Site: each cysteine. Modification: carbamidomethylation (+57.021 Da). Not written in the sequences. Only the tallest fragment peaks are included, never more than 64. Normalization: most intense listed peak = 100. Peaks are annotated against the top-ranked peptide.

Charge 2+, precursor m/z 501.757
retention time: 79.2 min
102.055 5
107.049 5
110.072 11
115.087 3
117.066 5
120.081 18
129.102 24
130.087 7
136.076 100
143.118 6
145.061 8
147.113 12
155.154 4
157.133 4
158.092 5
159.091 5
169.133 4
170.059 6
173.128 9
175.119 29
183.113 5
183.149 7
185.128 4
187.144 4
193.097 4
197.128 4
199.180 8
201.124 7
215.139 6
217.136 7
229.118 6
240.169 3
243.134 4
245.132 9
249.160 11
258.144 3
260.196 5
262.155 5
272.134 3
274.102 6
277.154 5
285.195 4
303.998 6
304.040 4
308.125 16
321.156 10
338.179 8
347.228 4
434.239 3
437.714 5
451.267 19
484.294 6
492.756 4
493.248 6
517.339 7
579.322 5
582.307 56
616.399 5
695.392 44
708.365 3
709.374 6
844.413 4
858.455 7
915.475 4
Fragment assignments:
mz,ion
117.066,a2
136.076,Y immonium
145.061,b2
158.092,y1-NH3
175.119,y1
217.136,internal LM-CO
245.132,internal LM
249.160,internal YL-CO
277.154,internal YL
308.125,b3
321.156,y2-NH3
338.179,y2
434.239,y3-NH3
451.267,y3
492.756,parent-H2O²⁺
493.248,parent-NH3²⁺
582.307,y4
695.392,y5
858.455,y6
915.475,y7
ID: SGYLMIYR - 99%
PTMs: none
Formula: C46H71N11O12S
Share of listed intensity explained: 58%
Protein: Methyl-accepting transducer domain-containing protein (HCBAA847_0956, A0AAI8MMU7)
Position in protein: 134-141
Species: Helicobacter cinaedi
Neutral mass: 1001.499 Da

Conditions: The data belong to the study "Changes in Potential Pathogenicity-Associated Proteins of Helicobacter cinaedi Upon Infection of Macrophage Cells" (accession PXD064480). Sample source (organism): Helicobacter cinaedi CCUG 18818 = ATCC BAA-847. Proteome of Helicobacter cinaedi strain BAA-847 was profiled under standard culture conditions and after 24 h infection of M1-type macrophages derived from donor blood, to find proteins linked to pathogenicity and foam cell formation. Conditions of this sample: strain: ATCC BAA-847. The digestion used trypsin. Acquisition instrument: Q Exactive HF.